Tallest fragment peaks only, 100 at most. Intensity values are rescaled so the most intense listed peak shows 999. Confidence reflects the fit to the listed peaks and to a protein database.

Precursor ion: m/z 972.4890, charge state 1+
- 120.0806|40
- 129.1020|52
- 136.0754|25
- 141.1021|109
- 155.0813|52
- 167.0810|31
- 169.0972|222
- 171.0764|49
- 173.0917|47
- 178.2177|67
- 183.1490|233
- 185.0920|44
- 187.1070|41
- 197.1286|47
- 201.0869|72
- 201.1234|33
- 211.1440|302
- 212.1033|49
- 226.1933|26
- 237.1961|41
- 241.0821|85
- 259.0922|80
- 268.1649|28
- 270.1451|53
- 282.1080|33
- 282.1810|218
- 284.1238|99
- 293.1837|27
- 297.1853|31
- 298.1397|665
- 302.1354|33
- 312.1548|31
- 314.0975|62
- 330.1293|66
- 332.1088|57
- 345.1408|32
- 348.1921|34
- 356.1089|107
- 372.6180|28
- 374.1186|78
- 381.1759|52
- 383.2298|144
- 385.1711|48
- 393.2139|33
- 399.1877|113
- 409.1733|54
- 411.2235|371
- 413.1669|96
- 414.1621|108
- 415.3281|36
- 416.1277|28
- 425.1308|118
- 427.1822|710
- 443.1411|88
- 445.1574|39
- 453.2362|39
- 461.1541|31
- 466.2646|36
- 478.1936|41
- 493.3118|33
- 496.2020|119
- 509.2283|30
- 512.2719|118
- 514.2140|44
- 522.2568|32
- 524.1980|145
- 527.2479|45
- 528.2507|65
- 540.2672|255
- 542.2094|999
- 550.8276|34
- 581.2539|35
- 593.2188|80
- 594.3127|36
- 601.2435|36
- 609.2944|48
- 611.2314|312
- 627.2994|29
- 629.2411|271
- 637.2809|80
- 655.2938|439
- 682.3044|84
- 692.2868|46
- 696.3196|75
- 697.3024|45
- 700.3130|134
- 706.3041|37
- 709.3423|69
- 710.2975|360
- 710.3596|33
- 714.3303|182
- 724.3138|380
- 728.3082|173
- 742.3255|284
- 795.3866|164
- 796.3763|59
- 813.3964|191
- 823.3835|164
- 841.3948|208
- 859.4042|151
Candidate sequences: {"LPAEEDSVL": 0.99}
PTMs: none
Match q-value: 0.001
Source protein: Microtubule-associated protein 4 (MAP4, P27816)
Location: 637-645
Matched peaks: {"183.1490": "a2", "211.1440": "b2", "282.1810": "b3", "284.1238": "DSV-H2O internal", "298.1397": "PAE internal", "302.1354": "DSV internal", "314.0975": "EDS-H2O internal", "330.1293": "AEE internal", "332.1088": "EDS internal", "356.1089": "EED-H2O internal", "374.1186": "EED internal", "383.2298": "a4", "393.2139": "b4-H2O", "411.2235": "b4", "427.1822": "PAEE internal", "445.1574": "AEED internal", "461.1541": "EEDS internal", "512.2719": "a5", "522.2568": "b5-H2O", "540.2672": "b5", "542.2094": "PAEED internal", "627.2994": "a6", "629.2411": "PAEEDS internal", "637.2809": "b6-H2O", "655.2938": "b6", "714.3303": "a7", "724.3138": "b7-H2O", "742.3255": "b7", "813.3964": "a8", "823.3835": "b8-H2O", "841.3948": "b8", "859.4042": "y8"}

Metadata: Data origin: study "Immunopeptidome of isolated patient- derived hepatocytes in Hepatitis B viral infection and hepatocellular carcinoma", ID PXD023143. Organism of origin: Homo sapiens. The sample: extract: HLA-I bound peptides (immunoprecipitation). No protease digestion was performed before the peptides were measured. The mass spectrometer used was Orbitrap Fusion Lumos, with HCD as the fragmentation method.